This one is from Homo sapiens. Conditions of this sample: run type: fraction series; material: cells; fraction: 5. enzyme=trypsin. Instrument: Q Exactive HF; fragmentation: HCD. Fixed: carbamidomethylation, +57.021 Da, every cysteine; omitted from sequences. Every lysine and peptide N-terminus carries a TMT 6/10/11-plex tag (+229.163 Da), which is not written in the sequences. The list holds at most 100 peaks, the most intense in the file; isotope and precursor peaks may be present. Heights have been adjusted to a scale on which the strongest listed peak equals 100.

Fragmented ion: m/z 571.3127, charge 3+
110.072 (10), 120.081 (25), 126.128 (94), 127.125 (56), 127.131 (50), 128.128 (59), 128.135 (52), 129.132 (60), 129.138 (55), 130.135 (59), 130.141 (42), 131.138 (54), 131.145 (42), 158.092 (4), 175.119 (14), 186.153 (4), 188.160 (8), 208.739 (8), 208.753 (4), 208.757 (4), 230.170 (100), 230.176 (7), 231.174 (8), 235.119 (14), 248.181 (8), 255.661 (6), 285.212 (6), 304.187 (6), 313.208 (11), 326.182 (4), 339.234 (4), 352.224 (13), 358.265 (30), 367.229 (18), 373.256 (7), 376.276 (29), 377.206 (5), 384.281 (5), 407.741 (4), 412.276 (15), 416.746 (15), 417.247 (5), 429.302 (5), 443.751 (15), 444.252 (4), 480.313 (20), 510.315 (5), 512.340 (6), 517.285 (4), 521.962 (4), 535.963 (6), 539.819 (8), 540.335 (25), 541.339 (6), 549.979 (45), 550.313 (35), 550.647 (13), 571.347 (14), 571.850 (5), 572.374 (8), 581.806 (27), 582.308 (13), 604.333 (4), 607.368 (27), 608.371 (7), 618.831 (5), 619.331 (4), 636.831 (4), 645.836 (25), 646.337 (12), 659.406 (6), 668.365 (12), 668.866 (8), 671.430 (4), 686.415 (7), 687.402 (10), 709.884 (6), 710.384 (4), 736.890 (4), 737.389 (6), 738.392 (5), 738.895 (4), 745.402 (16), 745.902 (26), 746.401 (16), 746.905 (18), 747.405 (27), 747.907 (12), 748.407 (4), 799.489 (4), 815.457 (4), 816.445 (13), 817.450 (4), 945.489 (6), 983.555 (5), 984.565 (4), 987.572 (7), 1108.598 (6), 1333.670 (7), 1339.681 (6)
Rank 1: M[Oxidation]VQFEENGRK (99%)
Molecular formula: C68[13C]8H124N18[15N]2O22S
Mass error: +2.0 ppm
Intensity explained: 66%
Bonds covered: 6 of 9
Order taken from the database: F4-E5, N7-R9
Labelled peaks: imm. F = 120.081 | reporter ion = 126.128 | reporter ion = 127.125 | reporter ion = 127.131 | reporter ion = 128.128 | reporter ion = 128.135 | reporter ion = 129.132 | reporter ion = 129.138 | reporter ion = 130.135 | reporter ion = 130.141 | reporter ion = 131.138 | reporter ion = 131.145 | cleaved tag = 230.170 | cleaved tag iso1 = 231.174 | y4(2+) = 352.224 | y1-H2O = 358.265 | y1 = 376.276 | b1 = 377.206 | y5-H2O(2+) = 407.741 | b2-CH4SO = 412.276 | y5(2+) = 416.746 | y5(2+) iso1 = 417.247 | b3-CH4SO = 540.335 | b3-CH4SO iso1 = 541.339 | parent-CH4SO(3+) = 549.979 | parent-CH4SO(3+) iso1 = 550.313 | parent-CH4SO(3+) iso2 = 550.647 | b3 = 604.333 | y8(2+) = 618.831 | y8(2+) iso1 = 619.331 | y9(2+) = 668.365 | y9(2+) iso1 = 668.866 | y4-NH3 = 686.415 | b4-CH4SO = 687.402 | y5-NH3 = 815.457 | b5-CH4SO = 816.445 | b5-CH4SO iso1 = 817.450 | b6-CH4SO = 945.489 | y7 = 1108.598